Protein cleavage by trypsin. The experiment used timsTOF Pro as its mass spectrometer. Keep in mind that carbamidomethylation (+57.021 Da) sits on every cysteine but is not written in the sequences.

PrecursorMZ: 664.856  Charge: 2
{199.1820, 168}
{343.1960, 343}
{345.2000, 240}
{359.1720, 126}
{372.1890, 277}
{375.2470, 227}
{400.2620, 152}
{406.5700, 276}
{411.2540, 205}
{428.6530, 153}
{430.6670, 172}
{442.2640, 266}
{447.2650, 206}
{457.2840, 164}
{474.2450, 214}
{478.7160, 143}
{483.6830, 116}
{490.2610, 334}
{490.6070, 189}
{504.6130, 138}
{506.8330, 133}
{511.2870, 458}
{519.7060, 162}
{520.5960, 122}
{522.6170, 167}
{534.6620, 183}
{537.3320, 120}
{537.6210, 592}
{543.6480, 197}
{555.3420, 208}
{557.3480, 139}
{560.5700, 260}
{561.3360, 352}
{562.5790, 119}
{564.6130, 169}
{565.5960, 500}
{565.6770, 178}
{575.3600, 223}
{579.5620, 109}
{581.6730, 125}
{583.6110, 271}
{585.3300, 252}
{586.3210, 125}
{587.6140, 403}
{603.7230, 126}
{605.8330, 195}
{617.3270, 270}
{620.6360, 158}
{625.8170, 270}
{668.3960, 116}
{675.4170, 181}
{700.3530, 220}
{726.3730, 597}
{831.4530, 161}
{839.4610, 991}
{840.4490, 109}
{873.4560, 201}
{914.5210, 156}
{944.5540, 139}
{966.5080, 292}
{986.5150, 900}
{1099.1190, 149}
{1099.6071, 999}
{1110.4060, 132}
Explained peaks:
mz,ion
511.2870,y4
726.3730,y6
839.4610,y7
986.5150,y8
1099.6071,y9
343.1960,b3
490.2610,b4
605.8330,y10-NH3 2+
585.3300,b5-H2O
586.3210,b5-NH3
442.2640,int LSQI
Possible peptides: {"TQLFLSQILEH": "high"}
PTMs: none
Elemental formula: C61H97N15O18
Intensity explained: 34%
Backbone bonds with an ion: 5 of 10
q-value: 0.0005
Neutral mass: 1327.697 Da
Stretches of unproven order: T1-Q2, S6-Q7, I8-H11